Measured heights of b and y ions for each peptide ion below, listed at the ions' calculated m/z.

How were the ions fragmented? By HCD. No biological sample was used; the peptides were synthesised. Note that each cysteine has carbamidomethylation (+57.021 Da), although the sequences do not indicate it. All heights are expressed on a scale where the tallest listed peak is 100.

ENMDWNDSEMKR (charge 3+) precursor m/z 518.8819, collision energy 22
175.119 = 2 y(1)
217.631 = 1 y(3)^2
244.093 = 8 b(2)
303.214 = 1 y(2)
325.668 = 6 y(5)^2
375.133 = 1 b(3)
383.182 = 10 y(6)^2
434.254 = 1 y(3)
440.203 = 54 y(7)^2
533.243 = 89 y(8)^2
563.297 = 2 y(4)
590.756 = 100 y(9)^2
650.329 = 2 y(5)
656.276 = 52 y(10)^2
713.298 = 7 y(11)^2
765.356 = 2 y(6)
879.399 = 3 y(7)

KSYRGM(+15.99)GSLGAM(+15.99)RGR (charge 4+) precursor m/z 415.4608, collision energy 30
130.085 = 2 y(3)^3
175.119 = 1 y(1)
194.624 = 1 y(3)^2
232.140 = 1 y(2)
295.141 = 1 b(8)^3
332.171 = 2 y(6)^2
388.713 = 5 y(7)^2
427.549 = 2 y(12)^3
432.229 = 1 y(8)^2
442.208 = 1 b(8)^2
460.740 = 4 y(9)^2
481.903 = 18 y(13)^3
495.575 = 1 b(14)^3
510.914 = 100 y(14)^3
527.261 = 1 b(10)^2
562.769 = 2 y(11)^2
562.779 = 2 b(11)^2

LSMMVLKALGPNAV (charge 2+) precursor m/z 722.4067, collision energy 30
118.086 = 7 y(1)
189.123 = 18 y(2)
201.123 = 32 b(2)
303.166 = 4 y(3)
332.164 = 43 b(3)
400.219 = 37 y(4)
457.241 = 77 y(5)
463.204 = 27 b(4)
562.273 = 44 b(5)
570.325 = 18 y(6)
571.327 = 4 b(11)^2
641.362 = 17 y(7)
663.867 = 12 b(13)^2
675.357 = 15 b(6)
769.457 = 59 y(8)
803.452 = 7 b(7)
874.489 = 42 b(8)
882.541 = 100 y(9)
981.609 = 64 y(10)
987.573 = 58 b(9)
1044.594 = 19 b(10)
1112.650 = 35 y(11)
1243.690 = 13 y(12)
1255.690 = 4 b(12)
1330.722 = 6 y(13)